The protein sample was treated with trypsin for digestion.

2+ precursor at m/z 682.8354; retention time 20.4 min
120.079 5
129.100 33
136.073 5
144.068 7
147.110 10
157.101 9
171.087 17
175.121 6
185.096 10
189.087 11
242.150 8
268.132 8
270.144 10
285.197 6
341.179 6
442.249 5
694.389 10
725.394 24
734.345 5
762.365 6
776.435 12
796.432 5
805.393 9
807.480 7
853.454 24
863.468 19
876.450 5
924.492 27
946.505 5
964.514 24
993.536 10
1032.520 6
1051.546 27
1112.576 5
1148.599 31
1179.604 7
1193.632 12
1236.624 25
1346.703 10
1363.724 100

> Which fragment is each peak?
189.087: a2
776.435: y7
863.468: y8
946.505: y9-H2O
964.514: y9
1051.546: y10
1148.599: y11

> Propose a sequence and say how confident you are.
* DTPSTSGMQLTVK (confidence 90%)
Likely co-fragmented peptide: KGGEGEISVFVSR, charge 2, m/z 682.87; its peaks: y1 175.121, y6 694.389, y9 993.536, y11 1179.604, y12 1236.624